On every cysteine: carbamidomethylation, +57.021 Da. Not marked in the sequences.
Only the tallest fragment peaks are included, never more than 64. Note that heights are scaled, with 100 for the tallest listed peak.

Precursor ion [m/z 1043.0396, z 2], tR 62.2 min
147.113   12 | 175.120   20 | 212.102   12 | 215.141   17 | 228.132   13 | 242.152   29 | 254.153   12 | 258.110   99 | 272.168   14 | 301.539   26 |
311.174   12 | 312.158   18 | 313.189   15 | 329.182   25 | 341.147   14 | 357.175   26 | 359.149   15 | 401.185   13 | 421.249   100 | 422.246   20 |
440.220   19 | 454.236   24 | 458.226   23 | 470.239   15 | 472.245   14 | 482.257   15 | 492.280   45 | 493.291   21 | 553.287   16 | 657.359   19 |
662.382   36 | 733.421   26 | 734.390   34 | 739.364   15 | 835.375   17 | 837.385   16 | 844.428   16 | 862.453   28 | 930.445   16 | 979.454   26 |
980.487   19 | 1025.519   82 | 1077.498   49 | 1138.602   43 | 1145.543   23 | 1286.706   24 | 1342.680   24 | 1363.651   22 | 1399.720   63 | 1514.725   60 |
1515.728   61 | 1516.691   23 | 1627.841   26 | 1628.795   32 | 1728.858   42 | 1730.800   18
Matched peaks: -
Sequence: no confident match
Observed mass: 2084.065 Da

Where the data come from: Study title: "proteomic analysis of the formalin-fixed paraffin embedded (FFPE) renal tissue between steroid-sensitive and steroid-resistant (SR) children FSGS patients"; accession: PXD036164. Organism(s): Homo sapiens. Experimental condition: material: kidney biopsy, formalin-fixed paraffin-embedded; clinical group: focal segmental glomerulosclerosis (children). Cleavage enzyme: trypsin. Acquired on Q Exactive HF with HCD.